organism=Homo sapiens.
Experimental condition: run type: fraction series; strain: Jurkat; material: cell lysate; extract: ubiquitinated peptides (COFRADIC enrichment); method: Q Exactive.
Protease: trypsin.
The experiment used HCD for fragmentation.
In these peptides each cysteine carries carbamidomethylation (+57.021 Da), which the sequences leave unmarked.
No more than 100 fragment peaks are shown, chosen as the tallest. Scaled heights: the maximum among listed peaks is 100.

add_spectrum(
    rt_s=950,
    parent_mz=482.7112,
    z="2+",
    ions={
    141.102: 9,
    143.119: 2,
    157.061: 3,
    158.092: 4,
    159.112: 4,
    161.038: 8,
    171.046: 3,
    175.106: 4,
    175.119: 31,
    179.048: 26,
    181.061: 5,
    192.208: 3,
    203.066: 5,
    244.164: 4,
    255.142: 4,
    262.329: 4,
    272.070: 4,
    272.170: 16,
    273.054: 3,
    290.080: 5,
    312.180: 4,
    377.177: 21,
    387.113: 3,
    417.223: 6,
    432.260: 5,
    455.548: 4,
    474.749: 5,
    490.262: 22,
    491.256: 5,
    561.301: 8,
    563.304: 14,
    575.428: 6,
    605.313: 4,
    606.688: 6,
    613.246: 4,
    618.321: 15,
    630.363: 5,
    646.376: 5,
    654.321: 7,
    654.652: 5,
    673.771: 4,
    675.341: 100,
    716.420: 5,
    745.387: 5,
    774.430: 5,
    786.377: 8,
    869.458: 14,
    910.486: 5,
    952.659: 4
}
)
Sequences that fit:
1. CQ[+0.9840]GGAISDR [high]
Modifications: deamidation on Q2; Monoisotopic mass: 963.4080 Da; Error: -0.2 ppm; Explained intensity: 50%; Cleavages seen: 6 of 8; From protein: Zinc finger protein 512B (ZNF512B, Q96KM6); Location: 129-137; Species: Homo sapiens
Annotation: 158.09 [y1-NH3]; 175.12 [y1]; 203.07 [int SD]; 272.07 [b2-H2O]; 273.05 [b2-NH3]; 290.08 [b2]; 377.18 [y3]; 490.26 [y4]; 561.30 [y5]; 618.32 [y6]; 675.34 [y7]; 786.38 [y8-H2O]